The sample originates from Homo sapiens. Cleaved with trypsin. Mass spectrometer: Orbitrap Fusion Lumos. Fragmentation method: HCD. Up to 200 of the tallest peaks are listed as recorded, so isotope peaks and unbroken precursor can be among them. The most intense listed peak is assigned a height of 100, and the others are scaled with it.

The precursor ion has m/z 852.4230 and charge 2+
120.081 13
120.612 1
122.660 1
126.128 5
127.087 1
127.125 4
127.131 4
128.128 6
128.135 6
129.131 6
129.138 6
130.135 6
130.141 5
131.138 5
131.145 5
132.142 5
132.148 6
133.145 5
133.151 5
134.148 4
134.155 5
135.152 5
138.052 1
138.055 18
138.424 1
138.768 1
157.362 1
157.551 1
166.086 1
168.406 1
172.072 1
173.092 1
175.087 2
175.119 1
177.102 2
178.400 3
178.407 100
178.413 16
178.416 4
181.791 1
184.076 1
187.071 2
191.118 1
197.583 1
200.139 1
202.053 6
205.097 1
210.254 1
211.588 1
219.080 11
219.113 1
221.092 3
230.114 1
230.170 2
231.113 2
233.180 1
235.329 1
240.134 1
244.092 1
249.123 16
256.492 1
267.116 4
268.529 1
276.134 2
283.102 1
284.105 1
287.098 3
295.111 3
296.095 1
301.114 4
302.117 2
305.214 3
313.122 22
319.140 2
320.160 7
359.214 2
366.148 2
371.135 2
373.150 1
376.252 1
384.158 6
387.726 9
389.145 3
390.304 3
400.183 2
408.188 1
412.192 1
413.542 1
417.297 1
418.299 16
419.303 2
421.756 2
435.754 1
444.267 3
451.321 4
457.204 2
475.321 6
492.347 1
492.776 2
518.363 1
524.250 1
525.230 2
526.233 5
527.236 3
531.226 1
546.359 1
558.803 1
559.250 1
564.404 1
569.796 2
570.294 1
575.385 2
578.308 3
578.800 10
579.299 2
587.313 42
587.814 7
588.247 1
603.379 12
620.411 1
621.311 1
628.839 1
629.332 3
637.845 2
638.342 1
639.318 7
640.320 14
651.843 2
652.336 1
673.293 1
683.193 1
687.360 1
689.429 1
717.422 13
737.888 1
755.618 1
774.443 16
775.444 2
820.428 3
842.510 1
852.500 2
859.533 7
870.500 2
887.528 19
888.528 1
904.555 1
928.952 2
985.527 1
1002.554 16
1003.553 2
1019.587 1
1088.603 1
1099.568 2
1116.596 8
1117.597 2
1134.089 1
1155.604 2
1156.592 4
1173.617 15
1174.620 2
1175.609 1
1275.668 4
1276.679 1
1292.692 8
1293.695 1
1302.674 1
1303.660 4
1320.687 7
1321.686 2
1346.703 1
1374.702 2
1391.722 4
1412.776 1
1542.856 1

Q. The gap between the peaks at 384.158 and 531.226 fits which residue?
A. The two peaks differ by 147.068; this matches phenylalanine (F), residue mass 147.068.

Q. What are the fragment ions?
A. 166.09 [y1]; 313.12 [y2]; 384.16 [y3]; 531.23 [y4]; 588.25 [y5]; 418.30 [b1]; 475.32 [b2]; 603.38 [b3]; 717.42 [b4]; 774.44 [b5]; 887.53 [b6]; 1002.55 [b7]; 1116.60 [b8]; 1173.62 [b9]; 1320.69 [b10]; 1391.72 [b11]; 249.12 [y2-CH4SO]; 295.11 [y2-H2O]; 320.16 [y3-CH4SO]; 366.15 [y3-H2O]; 524.25 [y5-CH4SO]; 870.50 [b6-NH3]; 985.53 [b7-NH3]; 1099.57 [b8-NH3]; 1155.60 [b9-H2O]; 1156.59 [b9-NH3]; 1302.67 [b10-H2O]; 1303.66 [b10-NH3]; 1374.70 [b11-NH3]; 390.30 [a1]; 575.39 [a3]; 689.43 [a4]; 859.53 [a6]; 1088.60 [a8]; 1292.69 [a10]; 820.43 [p-CH4SO²⁺]; 276.13 [internal-GFA]; 287.10 [internal-DNG]; 319.14 [internal-NGF]; 400.18 [internal-NGLD]; 120.08 [imm(F)]; 305.21 [cleaved tag]; 126.13 [reporter]; 127.13 [reporter]; 127.13 [reporter]; 128.13 [reporter]; 128.14 [reporter]; 129.13 [reporter]; 129.14 [reporter]; 130.14 [reporter]; 130.14 [reporter]; 131.14 [reporter]; 131.15 [reporter]; 132.14 [reporter]; 132.15 [reporter]; 133.15 [reporter]; 133.15 [reporter]; 134.15 [reporter]; 134.16 [reporter]; 135.15 [reporter]; 419.30 [b1 isotope]; 775.44 [b5 isotope]; 888.53 [b6 isotope]; 1003.55 [b7 isotope]; 1117.60 [b8 isotope]; 1174.62 [b9 isotope]; 1293.70 [a10 isotope]; 1321.69 [b10 isotope]

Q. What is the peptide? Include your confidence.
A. [+304.2071]-LGQNGLDNGFAM[+15.9949]F
Probability correct: 99%

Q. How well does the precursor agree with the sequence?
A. m/z calculated: 852.4227. Resulting error: +0.3 ppm.

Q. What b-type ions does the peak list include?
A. b1, b2, b3, b4, b5, b6, b7, b8, b9, b10 and b11.

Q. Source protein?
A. Peroxisomal acyl-coenzyme A oxidase 3 (ACOX3, O15254), residues 251 to 263.

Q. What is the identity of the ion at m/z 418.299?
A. At m/z 418.299: b1, corresponding to the first residue (L), charge 1+.